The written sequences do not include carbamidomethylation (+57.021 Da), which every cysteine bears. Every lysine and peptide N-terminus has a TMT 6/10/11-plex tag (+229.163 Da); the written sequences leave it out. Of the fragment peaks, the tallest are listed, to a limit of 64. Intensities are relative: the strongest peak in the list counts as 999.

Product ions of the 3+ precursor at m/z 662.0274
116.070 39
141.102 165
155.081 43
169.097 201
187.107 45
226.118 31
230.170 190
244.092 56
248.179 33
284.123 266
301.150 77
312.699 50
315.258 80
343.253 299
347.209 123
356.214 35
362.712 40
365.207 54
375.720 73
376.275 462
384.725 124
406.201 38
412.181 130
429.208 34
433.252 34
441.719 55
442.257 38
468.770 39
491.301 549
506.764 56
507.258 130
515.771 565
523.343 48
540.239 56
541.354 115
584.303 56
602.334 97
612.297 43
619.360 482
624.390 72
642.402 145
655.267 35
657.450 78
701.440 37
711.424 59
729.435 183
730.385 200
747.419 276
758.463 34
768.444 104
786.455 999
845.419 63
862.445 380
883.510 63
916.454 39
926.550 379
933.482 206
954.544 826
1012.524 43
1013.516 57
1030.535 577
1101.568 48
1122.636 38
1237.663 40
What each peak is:
y1 +K	376.275
y2 +D	491.301
y3 +Q	619.360
y4 +Q	747.419
y5 +D	862.445
y6 +A	933.482
y7 +P	1030.535
y7++	515.771
y8 +A	1101.568
b1 +L	343.253
b3 +PT	541.354
b4 +T	642.402
b5 +S	729.435
b6 +G	786.455
b7 +P	883.510
b8 +A	954.544
b10 +PA	1122.636
b11 +D	1237.663
y3-NH3	602.334
y4-NH3	730.385
y4-H2O++	365.207
y5-NH3	845.419
y6-NH3	916.454
y7-H2O	1012.524
y7-NH3	1013.516
y7-H2O++	506.764
y7-NH3++	507.258
b3-H2O	523.343
b4-H2O	624.390
b5-H2O	711.424
b6-H2O	768.444
a1	315.258
a5	701.440
a6	758.463
a8	926.550
int(PA-CO)	141.102
int(GP)	155.081
int(PA)	169.097
int(GPA)	226.118
int(DQ)	244.092
int(PAD)	284.123
int(PADQ)	412.181
int(PADQQ)	540.239
int(PADQQD)	655.267
whole tag	230.170
Peptide call: LPTTSGPAPADQQDK
Estimated probability: 99%
Not ruled out: none
Modified residues: only the fixed ones; Chemical formula: C80[13C]8H144N20[15N]2O29; Precursor mass error: -3.8 ppm; Source protein: Putative thiamin pyrophosphate binding protein (CTHT_0021400, G0S3I7); Location: 96-110; Taxon: Chaetomium thermophilum; Residues whose order the peaks leave open: P2-T3

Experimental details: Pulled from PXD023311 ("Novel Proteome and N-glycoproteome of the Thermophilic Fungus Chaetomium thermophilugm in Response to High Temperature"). Derived from Thermochaetoides thermophila. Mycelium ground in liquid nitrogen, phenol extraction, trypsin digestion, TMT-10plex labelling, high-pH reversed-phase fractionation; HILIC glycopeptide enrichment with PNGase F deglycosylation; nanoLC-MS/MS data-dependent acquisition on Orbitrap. Recorded for this sample: strain: CGMCC 3.17990; material: mycelium; medium: CCM medium; time: 3 days growth; temperature: 30, 50 and 55 °C mixed in one TMT set; fraction: 14. Digestion protease: trypsin. Acquisition details: instrument Q Exactive Plus, fragmentation HCD.